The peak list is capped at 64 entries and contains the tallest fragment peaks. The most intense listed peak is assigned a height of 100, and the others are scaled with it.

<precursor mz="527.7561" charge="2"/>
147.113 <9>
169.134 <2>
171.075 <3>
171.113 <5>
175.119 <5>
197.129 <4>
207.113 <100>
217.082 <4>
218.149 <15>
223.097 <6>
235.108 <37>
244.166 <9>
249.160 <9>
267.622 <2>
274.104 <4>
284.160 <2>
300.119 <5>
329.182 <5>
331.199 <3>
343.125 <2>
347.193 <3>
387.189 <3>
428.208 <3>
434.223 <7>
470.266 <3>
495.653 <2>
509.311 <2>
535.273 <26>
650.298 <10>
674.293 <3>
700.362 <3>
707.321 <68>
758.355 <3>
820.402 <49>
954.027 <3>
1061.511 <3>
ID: AYLGDTSEAK
Probability correct: 99%
Could also be: n/a
Mods: none
Elemental formula: C45H71N11O18
Error: -0.2 ppm
Share of listed intensity explained: 81%
Bonds covered: 8 of 9
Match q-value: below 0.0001
Precursor neutral mass: 1053.498 Da
Labelled peaks: {"y1": 147.11, "int. LG": 171.11, "a2": 207.11, "int. DT": 217.08, "y2": 218.15, "b2": 235.11, "int. GDT": 274.10, "y3-H2O": 329.18, "y3": 347.19, "int. LGDT": 387.19, "y4": 434.22, "y5": 535.27, "y6": 650.30, "y7": 707.32, "y8": 820.40}

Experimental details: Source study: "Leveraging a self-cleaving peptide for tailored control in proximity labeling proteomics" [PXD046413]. In terms of species, the sample is from Homo sapiens. Recorded for this sample: material: cells; extract: streptavidin pull-down of biotinylated proteins. The enzyme used for digestion was trypsin. Run on Q Exactive HF. Fragments with a clear isotope pattern were recalculated as singly charged ions.